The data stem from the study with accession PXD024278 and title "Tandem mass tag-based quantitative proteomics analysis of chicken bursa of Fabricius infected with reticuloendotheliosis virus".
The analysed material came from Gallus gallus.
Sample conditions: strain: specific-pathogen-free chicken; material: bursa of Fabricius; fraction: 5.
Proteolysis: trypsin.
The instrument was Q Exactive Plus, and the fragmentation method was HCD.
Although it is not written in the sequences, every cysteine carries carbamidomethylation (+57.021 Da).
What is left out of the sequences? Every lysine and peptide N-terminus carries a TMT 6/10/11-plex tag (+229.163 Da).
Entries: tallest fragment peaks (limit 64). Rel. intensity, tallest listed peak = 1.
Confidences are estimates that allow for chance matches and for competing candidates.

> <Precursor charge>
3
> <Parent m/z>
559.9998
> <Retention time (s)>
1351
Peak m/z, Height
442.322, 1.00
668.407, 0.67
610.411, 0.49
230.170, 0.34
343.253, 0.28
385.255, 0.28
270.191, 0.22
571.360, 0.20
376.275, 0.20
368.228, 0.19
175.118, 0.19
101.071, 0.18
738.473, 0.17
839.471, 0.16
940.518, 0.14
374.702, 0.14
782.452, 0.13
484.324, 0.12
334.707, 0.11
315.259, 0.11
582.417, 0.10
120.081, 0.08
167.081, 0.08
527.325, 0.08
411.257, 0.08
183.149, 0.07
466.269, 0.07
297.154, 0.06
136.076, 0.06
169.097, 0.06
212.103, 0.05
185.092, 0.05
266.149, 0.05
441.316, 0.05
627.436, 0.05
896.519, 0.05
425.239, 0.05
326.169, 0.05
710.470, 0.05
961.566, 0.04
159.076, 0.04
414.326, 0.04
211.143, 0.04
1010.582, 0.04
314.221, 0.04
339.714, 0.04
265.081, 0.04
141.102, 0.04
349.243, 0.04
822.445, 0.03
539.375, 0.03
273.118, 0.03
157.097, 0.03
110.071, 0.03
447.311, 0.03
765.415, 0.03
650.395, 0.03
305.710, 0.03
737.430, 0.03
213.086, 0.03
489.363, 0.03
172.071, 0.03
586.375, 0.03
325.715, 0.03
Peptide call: IVPAQTGNPSVPIR
Match probability: 99%
Modified residues: only the fixed ones | Chemical formula: C72[13C]4H129N20[15N]O21 | Calculated mass: 1676.9776 Da | Error: -0.0 ppm | Explained intensity: 80% | Cleavages seen: 12 of 13 | Observed mass: 1676.978 Da | Order taken from the database: P12-I13
Peaks accounted for: 442.322 b2, 668.407 y6, 610.411 b4, 230.170 whole tag, 343.253 b1, 385.255 y3, 270.191 y2-H2O, 571.360 y5, 368.228 y3-NH3, 175.118 y1, 101.071 Imm-Q, 738.473 b5, 839.471 y8, 940.518 y9, 782.452 y7, 484.324 y4, 334.707 y6++, 315.259 a1, 582.417 a4, 167.081 internal PS-H2O, 183.149 internal PI-CO, 297.154 internal PAQ, 169.097 internal PA, 212.103 internal NP, 185.092 internal PS, 710.470 a5, 159.076 internal TG, 414.326 a2, 211.143 internal PI, 1010.582 b8, 141.102 internal PA-CO, 822.445 y8-NH3, 539.375 b3, 273.118 internal TGN, 157.097 internal PS-CO, 650.395 y6-H2O, 172.071 internal GN